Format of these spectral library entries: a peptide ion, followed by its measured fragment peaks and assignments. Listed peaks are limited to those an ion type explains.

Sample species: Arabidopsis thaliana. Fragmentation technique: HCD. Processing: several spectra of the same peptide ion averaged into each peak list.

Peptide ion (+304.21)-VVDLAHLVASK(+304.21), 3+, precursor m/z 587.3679
110.071 100 imm. H
181.108 2 internal AH-28
209.103 3 internal AH
215.102 1 internal VD
223.155 6 internal HL-28
251.150 4 internal HL
305.210 4 tag ion
322.187 3 internal LAH
376.282 4 a1
404.277 21 b1
451.314 4 y1
470.280 5 b6^2+
503.346 6 b2
538.346 4 y2
609.384 6 y3
618.373 36 b3
703.462 3 a4
708.451 5 y4
731.457 18 b4
802.494 23 b5
Confidence: near certain, 99%

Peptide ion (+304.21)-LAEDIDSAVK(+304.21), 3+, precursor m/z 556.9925
102.055 19 imm. E
201.087 7 internal AE
201.123 22 internal DI-28
229.119 10 internal DI
305.208 18 tag ion
418.293 78 b1
451.314 90 y1
489.329 38 b2
550.384 26 y2
618.372 20 b3
733.399 100 b4
961.509 11 b6
Confidence: near certain, 99%

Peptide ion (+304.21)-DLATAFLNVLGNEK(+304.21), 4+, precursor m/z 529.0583
228.134 17 internal LN
233.164 14 internal FL-28
261.159 7 internal FL
327.202 6 internal LNV
375.203 9 internal FLN
420.236 100 b1
451.314 24 y1
505.323 9 a2
533.320 45 b2
604.357 24 b3
687.394 21 b4-18
705.402 11 b4
751.422 12 y4
758.431 14 b5-18
776.442 19 b5
905.500 11 b6-18
923.507 11 b6
Confidence: near certain, 99%